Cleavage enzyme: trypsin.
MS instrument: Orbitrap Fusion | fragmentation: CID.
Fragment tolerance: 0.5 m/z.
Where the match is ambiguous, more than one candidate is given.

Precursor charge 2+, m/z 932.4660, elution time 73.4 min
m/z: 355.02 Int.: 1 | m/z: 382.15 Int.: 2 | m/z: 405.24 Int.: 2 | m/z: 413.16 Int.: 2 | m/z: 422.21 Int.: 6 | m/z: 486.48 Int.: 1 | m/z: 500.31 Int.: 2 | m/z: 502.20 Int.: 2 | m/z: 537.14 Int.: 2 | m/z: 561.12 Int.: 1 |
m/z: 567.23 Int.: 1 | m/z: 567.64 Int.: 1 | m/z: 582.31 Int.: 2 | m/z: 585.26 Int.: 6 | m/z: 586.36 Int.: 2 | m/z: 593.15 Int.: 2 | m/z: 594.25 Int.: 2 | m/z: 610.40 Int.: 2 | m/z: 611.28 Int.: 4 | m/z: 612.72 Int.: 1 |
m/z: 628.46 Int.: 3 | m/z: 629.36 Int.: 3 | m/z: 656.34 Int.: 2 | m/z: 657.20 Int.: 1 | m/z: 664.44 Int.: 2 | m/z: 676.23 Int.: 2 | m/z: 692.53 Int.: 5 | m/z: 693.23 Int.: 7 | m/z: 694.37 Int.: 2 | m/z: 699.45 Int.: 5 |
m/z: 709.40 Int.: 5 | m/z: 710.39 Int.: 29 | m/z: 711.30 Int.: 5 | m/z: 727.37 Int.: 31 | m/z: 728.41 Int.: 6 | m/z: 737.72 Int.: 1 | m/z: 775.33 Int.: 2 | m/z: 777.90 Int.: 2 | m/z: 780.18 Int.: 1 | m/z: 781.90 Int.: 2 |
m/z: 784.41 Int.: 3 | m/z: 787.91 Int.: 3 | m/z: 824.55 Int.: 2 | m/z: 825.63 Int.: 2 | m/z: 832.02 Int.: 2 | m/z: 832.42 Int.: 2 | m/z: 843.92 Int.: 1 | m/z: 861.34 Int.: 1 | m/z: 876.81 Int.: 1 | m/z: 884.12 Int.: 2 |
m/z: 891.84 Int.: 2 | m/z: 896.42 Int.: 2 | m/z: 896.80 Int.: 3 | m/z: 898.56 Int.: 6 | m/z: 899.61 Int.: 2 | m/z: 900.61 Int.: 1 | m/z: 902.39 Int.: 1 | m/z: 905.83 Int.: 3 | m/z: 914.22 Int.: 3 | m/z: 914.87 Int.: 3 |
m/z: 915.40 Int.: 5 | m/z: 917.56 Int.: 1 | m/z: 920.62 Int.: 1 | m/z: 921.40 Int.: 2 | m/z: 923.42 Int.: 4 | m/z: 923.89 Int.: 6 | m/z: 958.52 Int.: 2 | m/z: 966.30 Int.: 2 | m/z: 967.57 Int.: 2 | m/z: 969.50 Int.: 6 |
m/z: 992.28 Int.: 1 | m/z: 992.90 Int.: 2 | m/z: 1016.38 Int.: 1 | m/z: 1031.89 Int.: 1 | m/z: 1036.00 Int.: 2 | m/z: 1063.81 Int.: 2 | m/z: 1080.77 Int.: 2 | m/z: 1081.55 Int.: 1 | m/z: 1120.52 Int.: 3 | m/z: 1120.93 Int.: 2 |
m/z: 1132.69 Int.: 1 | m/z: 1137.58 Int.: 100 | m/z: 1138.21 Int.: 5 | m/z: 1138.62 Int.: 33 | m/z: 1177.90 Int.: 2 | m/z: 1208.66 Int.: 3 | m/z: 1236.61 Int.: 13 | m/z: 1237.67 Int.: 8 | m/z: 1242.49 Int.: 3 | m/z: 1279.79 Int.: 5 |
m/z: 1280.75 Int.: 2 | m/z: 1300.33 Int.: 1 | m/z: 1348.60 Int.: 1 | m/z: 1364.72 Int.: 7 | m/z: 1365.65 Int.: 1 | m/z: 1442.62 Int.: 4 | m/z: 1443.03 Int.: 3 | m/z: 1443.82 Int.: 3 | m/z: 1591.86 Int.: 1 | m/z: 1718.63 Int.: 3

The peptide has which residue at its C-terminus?
Lysine, symbol K.

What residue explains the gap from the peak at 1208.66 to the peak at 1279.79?
Gap: 71.13 | Match: alanine (A) | Residue mass: 71.04

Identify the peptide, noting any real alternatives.
SNLGQQVPAANGAAYFQK, secure

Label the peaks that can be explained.
1137.58 [y11], 727.37 [y6 or b7], 710.39 [b7-17 or y6-17], 1236.61 [y12], 1237.67 [y12 iso1], 1364.72 [y13], 898.56 [y8], 585.26 [y4], 969.50 [y9], 422.21 [y3], 699.45 [a7], 1279.79 [b14], 611.28 [b6-17], 1442.62 [b15], 628.46 [b6], 784.41 [y7], 1208.66 [b13], 824.55 [b8], 775.33 [y15(2+)], 586.36 [y4 iso1], 1280.75 [b14 iso1], 899.61 [y8 iso1], 1365.65 [y13 iso1]

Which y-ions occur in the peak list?
y3, y4, y7, y8, y9, y11, y12, y13 and y15.